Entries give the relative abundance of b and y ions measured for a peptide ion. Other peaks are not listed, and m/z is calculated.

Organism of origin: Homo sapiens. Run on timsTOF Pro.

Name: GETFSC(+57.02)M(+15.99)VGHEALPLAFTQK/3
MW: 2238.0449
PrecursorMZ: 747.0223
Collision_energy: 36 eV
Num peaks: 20
262.147 42 y4^2
288.119 40 b3
376.219 44 y3
402.734 40 y7^2
435.187 35 b4
523.287 26 y4
594.325 33 y5
656.356 34 y12^2
682.250 8 b6
705.891 53 y13^2
707.409 30 y6
718.303 35 b13^2
804.461 100 y7
859.424 51 y15^2
902.940 54 y16^2
917.545 42 y8
976.474 42 y17^2
988.583 30 y9
1026.998 58 y18^2
1117.625 36 y10

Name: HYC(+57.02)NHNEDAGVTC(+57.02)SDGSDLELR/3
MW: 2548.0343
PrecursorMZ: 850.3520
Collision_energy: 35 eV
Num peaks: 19
571.209 34 b9^2
599.720 100 b10^2
626.777 44 y11^2
649.254 20 b11^2
699.778 48 b12^2
704.822 40 y13^2
732.389 20 y6
779.794 46 b13^2
789.410 24 y7
826.305 44 b6
880.823 31 b15^2
904.437 34 y8
955.348 23 b7
991.469 33 y9
1070.375 15 b8
1151.500 26 y10
1252.547 7 y11
1408.637 24 y13
1479.674 20 y14

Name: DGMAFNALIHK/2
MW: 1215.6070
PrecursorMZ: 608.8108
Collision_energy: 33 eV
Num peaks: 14
284.172 29 y2
304.096 21 b3
375.133 50 b4
397.256 19 y3
510.340 18 y4
522.202 31 b5
581.377 12 y5
695.420 100 y6
707.282 12 b7
820.366 21 b8
842.488 39 y7
913.525 41 y8
933.450 14 b9
1044.566 8 y9

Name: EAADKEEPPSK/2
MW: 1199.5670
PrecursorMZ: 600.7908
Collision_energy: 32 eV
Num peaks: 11
428.250 97 y4
515.246 57 b5
557.293 49 y5
644.289 43 b6
686.336 62 y6
773.331 84 b7
814.430 97 y7
870.384 100 b8
929.457 67 y8
1000.495 17 y9
1054.469 45 b10

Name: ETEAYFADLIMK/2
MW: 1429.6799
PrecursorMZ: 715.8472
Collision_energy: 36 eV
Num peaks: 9
391.237 100 y3
431.177 62 b4
504.321 67 y4
619.348 78 y5
690.385 70 y6
837.454 79 y7
1000.517 88 y8
1071.554 34 y9
1200.597 19 y10

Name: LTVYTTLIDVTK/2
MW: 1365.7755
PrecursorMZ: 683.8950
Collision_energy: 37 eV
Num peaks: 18
215.139 4 b2
248.160 9 y2
314.207 10 b3
347.229 12 y3
462.256 29 y4
477.271 6 b4
575.340 24 y5
578.318 9 b5
679.366 6 b6
688.424 26 y6
789.472 60 y7
792.450 5 b7
890.519 100 y8
905.534 3 b8
1020.561 3 b9
1053.583 91 y9
1152.651 35 y10
1253.699 5 y11

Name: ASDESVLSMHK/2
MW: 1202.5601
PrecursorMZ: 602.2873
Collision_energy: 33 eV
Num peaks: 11
274.103 60 b3
403.146 39 b4
490.178 66 b5
502.244 85 y4
615.328 100 y5
714.397 51 y6
789.362 59 b8
801.429 48 y7
930.471 60 y8
1045.498 83 y9
1132.530 73 y10

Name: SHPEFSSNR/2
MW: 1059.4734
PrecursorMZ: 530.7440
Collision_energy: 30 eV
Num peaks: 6
225.098 100 b2
610.294 93 y5
739.337 69 y6
772.326 57 b7
836.390 67 y7
886.369 60 b8

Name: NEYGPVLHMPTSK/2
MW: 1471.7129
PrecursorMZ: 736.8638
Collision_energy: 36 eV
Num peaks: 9
234.145 55 y2
335.193 47 y3
407.156 54 b3
432.245 44 y4
563.286 38 y5
700.345 100 y6
1009.550 43 y9
1066.571 50 y10
1229.635 30 y11

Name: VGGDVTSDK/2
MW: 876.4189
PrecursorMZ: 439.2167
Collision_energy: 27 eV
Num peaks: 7
329.146 49 b4
349.172 37 y3
450.219 100 y4
549.288 24 y5
664.315 22 y6
721.336 30 y7
778.358 35 y8

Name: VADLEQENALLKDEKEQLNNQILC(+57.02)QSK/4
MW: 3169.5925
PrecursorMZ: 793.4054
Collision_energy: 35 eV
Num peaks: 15
234.145 75 y2
362.203 49 y3
399.224 100 b4
522.234 66 y4
609.319 71 y10^2
635.318 61 y5
748.402 26 y6
785.368 14 b7
987.999 84 y16^2
990.504 79 y8
1104.547 35 y9
1193.623 46 y20^2
1217.631 28 y10
1258.145 41 y21^2
1474.732 13 y12

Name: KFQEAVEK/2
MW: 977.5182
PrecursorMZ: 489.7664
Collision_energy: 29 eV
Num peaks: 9
276.171 71 b2
375.224 35 y3
446.261 100 y4
533.272 46 b4
575.304 36 y5
604.309 61 b5
703.362 55 y6
703.377 37 b6
850.430 71 y7